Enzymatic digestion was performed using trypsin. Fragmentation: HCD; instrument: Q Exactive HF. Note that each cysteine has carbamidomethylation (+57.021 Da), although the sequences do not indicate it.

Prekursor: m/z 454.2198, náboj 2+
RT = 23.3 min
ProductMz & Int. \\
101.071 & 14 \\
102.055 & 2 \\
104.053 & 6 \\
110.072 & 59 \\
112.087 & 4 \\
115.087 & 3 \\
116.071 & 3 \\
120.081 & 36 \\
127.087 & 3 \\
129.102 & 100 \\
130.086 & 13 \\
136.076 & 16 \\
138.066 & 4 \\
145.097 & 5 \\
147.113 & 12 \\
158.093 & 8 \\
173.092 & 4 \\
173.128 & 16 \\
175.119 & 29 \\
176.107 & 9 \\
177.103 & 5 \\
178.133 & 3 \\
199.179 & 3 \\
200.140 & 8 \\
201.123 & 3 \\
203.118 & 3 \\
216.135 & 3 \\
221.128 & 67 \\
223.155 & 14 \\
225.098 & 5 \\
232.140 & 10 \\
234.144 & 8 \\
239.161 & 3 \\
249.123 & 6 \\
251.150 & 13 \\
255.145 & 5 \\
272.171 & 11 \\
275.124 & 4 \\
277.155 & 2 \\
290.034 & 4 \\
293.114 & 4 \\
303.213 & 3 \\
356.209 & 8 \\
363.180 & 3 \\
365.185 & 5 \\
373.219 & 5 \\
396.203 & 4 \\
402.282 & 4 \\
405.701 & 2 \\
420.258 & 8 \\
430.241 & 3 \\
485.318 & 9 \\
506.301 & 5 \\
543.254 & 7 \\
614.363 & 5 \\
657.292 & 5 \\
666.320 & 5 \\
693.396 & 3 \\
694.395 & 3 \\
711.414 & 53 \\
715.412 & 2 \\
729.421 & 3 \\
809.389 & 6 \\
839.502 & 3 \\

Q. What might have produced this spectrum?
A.
* HLYEMSK (high, 95%)

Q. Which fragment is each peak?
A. imm E 102.055, imm M 104.053, imm H 110.072, y1-18 129.102, y1-17 130.086, imm Y 136.076, y1 147.113, y2-18 216.135, a2 223.155, y2 234.144, b2 251.150, y3 365.185, b3-18 396.203, b4 543.254, y5 657.292

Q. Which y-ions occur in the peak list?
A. y1, y2, y3 and y5.

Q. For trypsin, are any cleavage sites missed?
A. Count: 0.

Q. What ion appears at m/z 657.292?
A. You are looking at y5 at m/z 657.292, which corresponds to the last 5 residues (YEMSK), charge 1+.